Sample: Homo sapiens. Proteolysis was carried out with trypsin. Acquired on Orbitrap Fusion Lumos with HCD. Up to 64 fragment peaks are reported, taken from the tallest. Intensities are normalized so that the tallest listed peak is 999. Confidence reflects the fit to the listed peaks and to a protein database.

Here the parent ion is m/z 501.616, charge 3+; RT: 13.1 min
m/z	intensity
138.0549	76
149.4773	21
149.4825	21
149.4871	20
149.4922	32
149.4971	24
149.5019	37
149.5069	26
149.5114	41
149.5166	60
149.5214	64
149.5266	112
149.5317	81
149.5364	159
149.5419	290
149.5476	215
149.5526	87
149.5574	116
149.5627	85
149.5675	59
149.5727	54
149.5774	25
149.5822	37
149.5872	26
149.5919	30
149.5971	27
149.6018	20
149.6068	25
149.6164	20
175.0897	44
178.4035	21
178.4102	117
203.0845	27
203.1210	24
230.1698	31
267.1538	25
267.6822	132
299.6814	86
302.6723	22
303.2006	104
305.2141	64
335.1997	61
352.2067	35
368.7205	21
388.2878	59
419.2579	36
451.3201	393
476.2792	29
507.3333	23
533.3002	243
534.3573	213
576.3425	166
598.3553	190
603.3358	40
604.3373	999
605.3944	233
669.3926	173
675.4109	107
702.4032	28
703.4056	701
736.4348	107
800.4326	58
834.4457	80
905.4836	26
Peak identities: [(451.3201, "y1 +K(+304.21)"), (598.3553, "y2 +M(+15.99)"), (299.6814, "y2²⁺"), (669.3926, "y3 +A"), (335.1997, "y3²⁺"), (800.4326, "y4 +M"), (419.2579, "b1 +(+304.21)-N"), (476.2792, "b2 +G"), (533.3002, "b3 +G"), (604.3373, "b4 +A"), (703.4056, "b5 +V"), (834.4457, "b6 +M"), (905.4836, "b7 +A"), (534.3573, "y2-CH4SO"), (267.6822, "y2-CH4SO²⁺"), (605.3944, "y3-CH4SO"), (303.2006, "y3-CH4SO²⁺"), (736.4348, "y4-CH4SO"), (576.3425, "a4"), (675.4109, "a5"), (175.0897, "int MA-CO"), (203.0845, "int MA"), (305.2141, "tag ion")]
Peptide call: (+304.21)-NGGAVMAM(+15.99)K(+304.21) (99%)
Modified residues: a TMTpro tag on the N-terminus, oxidation on M8 and a TMTpro tag on K9 | Formula: C51[13C]14H113N13[15N]4O18S2 | Monoisotopic mass: 1501.8242 Da | Explained intensity: 65% | Source protein: Proteasome subunit beta type-3 (PSMB3, P49720) | Protein's organism: Homo sapiens | Neutral mass: 1501.826 Da | Residues the ladder does not order: none